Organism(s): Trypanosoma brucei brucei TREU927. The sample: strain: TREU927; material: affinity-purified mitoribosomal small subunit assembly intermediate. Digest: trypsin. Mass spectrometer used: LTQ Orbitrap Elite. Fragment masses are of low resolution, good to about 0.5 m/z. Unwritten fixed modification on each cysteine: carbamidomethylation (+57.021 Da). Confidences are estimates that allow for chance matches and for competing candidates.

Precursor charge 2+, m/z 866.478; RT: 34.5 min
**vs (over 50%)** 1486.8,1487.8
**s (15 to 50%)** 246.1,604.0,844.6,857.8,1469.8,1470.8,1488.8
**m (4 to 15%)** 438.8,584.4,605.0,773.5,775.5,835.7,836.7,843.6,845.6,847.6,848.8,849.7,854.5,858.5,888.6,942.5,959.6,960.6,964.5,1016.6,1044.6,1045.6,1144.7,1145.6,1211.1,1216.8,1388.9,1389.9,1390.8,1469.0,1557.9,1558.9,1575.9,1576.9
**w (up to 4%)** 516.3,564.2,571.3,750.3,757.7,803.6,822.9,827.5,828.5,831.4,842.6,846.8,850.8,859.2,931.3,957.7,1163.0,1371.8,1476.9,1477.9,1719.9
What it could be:
1. RVLFATSIAGQNLDAR - 99%
Modified residues: none; Formula: C75H126N24O23; Calculated mass: 1730.9428 Da; Bond coverage: 12 of 15; From protein: RNA-editing substrate-binding complex 6 protein domain-containing protein (Tb05.26K5.120, Q57ZX7); Observed mass: 1730.941 Da; Residues the ladder does not order: L3-F4, N12-L13, A15-R16
Interpreted peaks: 246.1 y2, 773.5 y7, 844.6 y8, 957.7 y9, 1044.6 y10, 1145.6 y11, 1216.8 y12, 1476.9 y14, 1575.9 y15, 516.3 b4, 775.5 b7, 888.6 b8, 959.6 b9, 1016.6 b10, 1144.7 b11, 1371.8 b13, 1486.8 b14, 571.3 y5-17, 827.5 y8-17, 1558.9 y15-17, 942.5 b9-17, 1469.8 b14-17, 857.8 precursor-18^2+, 845.6 y8 13C, 960.6 b9 13C, 1045.6 y10 13C, 1470.8 b14-17 13C, 1477.9 y14 13C, 1487.8 b14 13C, 1576.9 y15 13C